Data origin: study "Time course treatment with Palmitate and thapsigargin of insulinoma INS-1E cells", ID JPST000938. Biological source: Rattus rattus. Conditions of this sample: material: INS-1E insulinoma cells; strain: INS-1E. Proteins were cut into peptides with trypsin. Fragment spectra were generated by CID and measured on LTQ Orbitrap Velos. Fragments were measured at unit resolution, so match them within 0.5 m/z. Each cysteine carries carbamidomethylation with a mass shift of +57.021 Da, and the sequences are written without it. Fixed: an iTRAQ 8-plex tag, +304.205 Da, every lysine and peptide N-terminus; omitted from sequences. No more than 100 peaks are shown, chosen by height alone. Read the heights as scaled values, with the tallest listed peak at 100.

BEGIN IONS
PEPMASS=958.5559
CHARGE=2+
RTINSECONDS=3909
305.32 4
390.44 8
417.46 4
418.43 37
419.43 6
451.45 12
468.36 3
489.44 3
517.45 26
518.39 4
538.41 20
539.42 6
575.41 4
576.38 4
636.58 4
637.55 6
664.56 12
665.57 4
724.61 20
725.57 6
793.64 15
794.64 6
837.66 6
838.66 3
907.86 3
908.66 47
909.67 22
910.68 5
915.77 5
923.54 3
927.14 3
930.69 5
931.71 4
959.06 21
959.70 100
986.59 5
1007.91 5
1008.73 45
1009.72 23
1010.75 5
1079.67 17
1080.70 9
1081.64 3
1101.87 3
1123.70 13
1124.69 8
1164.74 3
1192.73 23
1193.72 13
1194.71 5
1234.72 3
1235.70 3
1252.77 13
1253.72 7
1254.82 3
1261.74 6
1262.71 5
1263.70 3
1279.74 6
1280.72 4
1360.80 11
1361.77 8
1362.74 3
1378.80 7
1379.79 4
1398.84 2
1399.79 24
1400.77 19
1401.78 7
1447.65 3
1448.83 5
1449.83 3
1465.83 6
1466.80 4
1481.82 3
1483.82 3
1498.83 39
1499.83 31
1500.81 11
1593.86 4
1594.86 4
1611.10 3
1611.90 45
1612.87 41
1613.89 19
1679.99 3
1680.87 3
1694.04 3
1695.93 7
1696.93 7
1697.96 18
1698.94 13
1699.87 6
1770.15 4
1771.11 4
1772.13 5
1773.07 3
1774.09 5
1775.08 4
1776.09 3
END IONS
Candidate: IVFEDGNISVSK - highly likely
PTMs: only the fixed ones; Molecular formula: C72[13C]14H142N20[15N]2O26; Monoisotopic mass: 1915.0876 Da; Precursor error: +5.0 ppm; Share of listed intensity explained: 59%; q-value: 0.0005; Order not fixed by the main ion series: G6-N7
Peak identities:
390.44 a1
418.43 b1
419.43 b1 iso1
451.45 y1
489.44 a2
517.45 b2
518.39 b2 iso1
538.41 y2
539.42 y2 iso1
636.58 a3
637.55 y3
664.56 b3
665.57 b3 iso1
724.61 y4
725.57 y4 iso1
793.64 b4
794.64 b4 iso1
837.66 y5
838.66 y5 iso1
908.66 b5
909.67 b5 iso1
1008.73 y7
1009.72 y7 iso1
1079.67 b7
1080.70 b7 iso1
1123.70 y8
1124.69 y8 iso1
1164.74 a8
1192.73 b8
1193.72 b8 iso1
1234.72 y9-H2O
1252.77 y9
1253.72 y9 iso1
1261.74 b9-H2O
1279.74 b9
1280.72 b9 iso1
1360.80 b10-H2O
1361.77 b10-H2O iso1
1378.80 b10
1379.79 b10 iso1
1399.79 y10
1400.77 y10 iso1
1448.83 b11-NH3
1449.83 b11-NH3 iso1
1465.83 b11
1466.80 b11 iso1
1481.82 y11-NH3
1498.83 y11
1499.83 y11 iso1